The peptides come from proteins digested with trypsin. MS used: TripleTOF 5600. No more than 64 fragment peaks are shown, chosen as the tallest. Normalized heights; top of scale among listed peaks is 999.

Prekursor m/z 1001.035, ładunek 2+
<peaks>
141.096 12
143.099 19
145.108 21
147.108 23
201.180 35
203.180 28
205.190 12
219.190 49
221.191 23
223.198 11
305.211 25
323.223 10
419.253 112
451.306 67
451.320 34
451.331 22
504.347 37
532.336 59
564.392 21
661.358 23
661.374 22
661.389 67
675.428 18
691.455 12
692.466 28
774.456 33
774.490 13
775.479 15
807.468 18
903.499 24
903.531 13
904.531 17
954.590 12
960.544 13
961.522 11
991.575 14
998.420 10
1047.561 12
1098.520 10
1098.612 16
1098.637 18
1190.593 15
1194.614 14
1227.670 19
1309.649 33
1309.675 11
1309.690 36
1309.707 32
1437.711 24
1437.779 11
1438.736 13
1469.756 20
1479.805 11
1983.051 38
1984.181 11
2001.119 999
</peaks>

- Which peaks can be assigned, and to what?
  451.320 is y1, 564.392 is y2, 692.466 is y3, 1098.612 is y7, 1227.670 is y8, 1469.756 is y10, 419.253 is b1, 532.336 is b2, 661.389 is b3, 774.456 is b4, 903.499 is b5, 960.544 is b6, 1047.561 is b7, 1194.614 is b8, 1309.649 is b9, 1437.711 is b10, 675.428 is y3-NH3, 504.347 is a2, 305.211 is intact tag

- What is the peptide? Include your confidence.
    [iTRAQ8plex]-NIELEGSFDQIK[iTRAQ8plex] | 99%

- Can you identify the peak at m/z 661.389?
  Peak at m/z 661.389, assigned b3: the first 3 residues (NIE), charge 1+.

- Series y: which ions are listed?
  y1, y2, y3, y7, y8 and y10.

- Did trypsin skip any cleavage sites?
  No missed cleavages.

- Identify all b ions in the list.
  b1, b2, b3, b4, b5, b6, b7, b8, b9 and b10.